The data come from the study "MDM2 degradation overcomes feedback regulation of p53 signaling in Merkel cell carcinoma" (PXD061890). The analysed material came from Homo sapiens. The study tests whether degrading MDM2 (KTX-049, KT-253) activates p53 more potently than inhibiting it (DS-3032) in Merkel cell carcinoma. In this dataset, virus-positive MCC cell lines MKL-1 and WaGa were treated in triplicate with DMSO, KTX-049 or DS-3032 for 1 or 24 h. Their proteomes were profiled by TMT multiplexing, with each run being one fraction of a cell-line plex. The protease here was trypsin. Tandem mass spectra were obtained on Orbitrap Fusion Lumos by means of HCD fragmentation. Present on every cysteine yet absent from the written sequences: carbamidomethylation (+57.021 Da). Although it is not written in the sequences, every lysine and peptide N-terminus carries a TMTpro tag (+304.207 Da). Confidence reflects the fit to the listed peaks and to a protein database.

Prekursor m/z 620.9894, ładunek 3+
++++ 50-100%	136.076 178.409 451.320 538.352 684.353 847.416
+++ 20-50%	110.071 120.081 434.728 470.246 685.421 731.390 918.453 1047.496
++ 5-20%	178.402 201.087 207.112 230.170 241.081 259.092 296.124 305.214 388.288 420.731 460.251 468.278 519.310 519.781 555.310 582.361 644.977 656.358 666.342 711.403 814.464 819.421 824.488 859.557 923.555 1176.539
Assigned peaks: Imm-F = 120.08 | Imm-Y = 136.08 | AE internal = 201.09 | EE-H2O internal = 241.08 | EE internal = 259.09 | intact tag = 305.21 | y1 = 451.32 | b1 = 468.28 | y2 = 538.35 | b2 = 555.31 | a3 = 656.36 | b3-H2O = 666.34 | b3 = 684.35 | y3 = 685.42 | y4 = 814.46 | a4 = 819.42 | b4 = 847.42 | b5 = 918.45 | b6 = 1047.50 | b7 = 1176.54
Assignment: YSEYAEEFSK
Estimated confidence: secure, 99%
PTMs: only the fixed ones
Precursor error: +1.4 ppm
Bond coverage: 9 of 9
Order taken from the database: none
Looks chimeric with: DVPDHAVLEMK/3 at m/z 621.35, with b2 = 519.31 | y2 = 582.36 | y3 = 711.40 | b4 = 731.39 | y4 = 824.49 | y5 = 923.56